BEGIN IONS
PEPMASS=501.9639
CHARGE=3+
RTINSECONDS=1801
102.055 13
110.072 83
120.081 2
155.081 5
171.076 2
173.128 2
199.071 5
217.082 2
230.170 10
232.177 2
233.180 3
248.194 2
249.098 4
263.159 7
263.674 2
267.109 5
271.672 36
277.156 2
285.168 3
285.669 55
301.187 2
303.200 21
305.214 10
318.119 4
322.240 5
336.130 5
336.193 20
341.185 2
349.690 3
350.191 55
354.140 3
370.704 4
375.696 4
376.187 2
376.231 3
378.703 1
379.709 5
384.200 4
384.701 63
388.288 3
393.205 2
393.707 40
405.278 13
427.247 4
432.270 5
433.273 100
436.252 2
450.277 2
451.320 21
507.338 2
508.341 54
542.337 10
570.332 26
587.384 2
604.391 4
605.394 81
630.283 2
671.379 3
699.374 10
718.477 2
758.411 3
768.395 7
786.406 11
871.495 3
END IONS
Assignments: 102.055 imm(E), 110.072 imm(H), 155.081 int. PG, 199.071 int. ES-H2O, 217.082 int. ES, 249.098 int. HE-H2O, 267.109 int. HE, 277.156 b2-NH3++, 285.669 b2++, 303.200 y3++, 305.214 intact tag, 336.130 int. HES-H2O, 341.185 b3-H2O++, 350.191 b3++, 354.140 int. HES, 384.701 b4-H2O++, 393.707 b4++, 405.278 a1, 433.273 b1, 451.320 y1, 508.341 y2, 542.337 a2, 570.332 b2, 587.384 y3-H2O, 605.394 y3, 671.379 a3, 699.374 b3, 718.477 y4, 758.411 a4, 768.395 b4-H2O, 786.406 b4
Sequences that fit:
1. (tmtpro)-QHESIPGK(tmtpro), high, 99%
Chemical formula: C54[13C]14H112N14[15N]4O19 | Calculated mass: 1502.8702 Da | Precursor error: -0.2 ppm | Intensity explained: 82% | Protein match: Immortalization up-regulated protein (IMUP, Q9GZP8) | Location: 75-82 | Protein's organism: Homo sapiens | Measured neutral mass: 1502.870 Da | Order taken from the database: none

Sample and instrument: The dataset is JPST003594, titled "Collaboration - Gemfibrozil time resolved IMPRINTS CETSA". Sample source (organism): Homo sapiens. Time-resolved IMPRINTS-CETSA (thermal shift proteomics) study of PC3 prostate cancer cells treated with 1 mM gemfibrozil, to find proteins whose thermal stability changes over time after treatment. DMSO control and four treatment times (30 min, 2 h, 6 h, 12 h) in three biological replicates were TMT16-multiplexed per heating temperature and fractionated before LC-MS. Conditions of this sample: strain: PC3; fraction: 8. The digesting enzyme was trypsin. These are HCD spectra acquired on Q Exactive.